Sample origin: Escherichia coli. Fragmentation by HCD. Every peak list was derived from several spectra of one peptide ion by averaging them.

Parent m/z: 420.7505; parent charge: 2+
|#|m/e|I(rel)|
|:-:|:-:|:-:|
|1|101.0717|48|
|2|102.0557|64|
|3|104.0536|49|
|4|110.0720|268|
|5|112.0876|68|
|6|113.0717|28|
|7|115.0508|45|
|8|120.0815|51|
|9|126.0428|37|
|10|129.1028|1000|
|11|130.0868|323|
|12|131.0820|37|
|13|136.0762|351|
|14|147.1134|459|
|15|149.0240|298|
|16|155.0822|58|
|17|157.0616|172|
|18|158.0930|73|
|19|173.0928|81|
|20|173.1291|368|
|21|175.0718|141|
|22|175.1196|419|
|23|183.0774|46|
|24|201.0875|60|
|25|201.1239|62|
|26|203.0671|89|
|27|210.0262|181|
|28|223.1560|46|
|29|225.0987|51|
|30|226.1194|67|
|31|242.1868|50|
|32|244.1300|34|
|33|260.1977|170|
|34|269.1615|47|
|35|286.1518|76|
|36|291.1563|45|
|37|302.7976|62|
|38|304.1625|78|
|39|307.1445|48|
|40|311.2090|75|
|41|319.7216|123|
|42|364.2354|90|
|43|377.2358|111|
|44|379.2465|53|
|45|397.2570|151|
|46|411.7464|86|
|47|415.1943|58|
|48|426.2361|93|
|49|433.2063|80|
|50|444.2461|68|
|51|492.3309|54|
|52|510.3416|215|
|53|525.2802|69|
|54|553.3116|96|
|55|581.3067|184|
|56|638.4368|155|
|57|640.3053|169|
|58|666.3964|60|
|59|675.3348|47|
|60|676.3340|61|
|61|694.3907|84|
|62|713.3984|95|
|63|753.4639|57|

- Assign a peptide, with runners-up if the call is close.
  SDKLHLK
Estimated probability: 99%

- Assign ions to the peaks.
  110.0720 -> immonium H; 129.1028 -> y1-18; 130.0868 -> y1-17; 147.1134 -> y1; 175.0718 -> a2; 203.0671 -> b2; 242.1868 -> y2-18; 260.1977 -> y2; 291.1563 -> b5(2+); 311.2090 -> y5-17(2+); 319.7216 -> y5(2+); 364.2354 -> LHL internal; 377.2358 -> y6(2+); 379.2465 -> y3-18; 397.2570 -> y3; 411.7464 -> precursor-18(2+); 426.2361 -> b4-18; 444.2461 -> b4; 492.3309 -> y4-18; 510.3416 -> y4; 553.3116 -> a5; 581.3067 -> b5; 638.4368 -> y5; 666.3964 -> a6; 694.3907 -> b6; 753.4639 -> y6

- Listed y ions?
  y1, y2, y3, y4, y5 and y6.

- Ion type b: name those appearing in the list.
  b2, b4, b5 and b6.

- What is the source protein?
  Deoxyribose operon repressor (deoR, P0ACK5), residues 19 to 25.

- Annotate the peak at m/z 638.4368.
  You are looking at y5 at m/z 638.4368, which corresponds to the last 5 residues (KLHLK), charge 1+.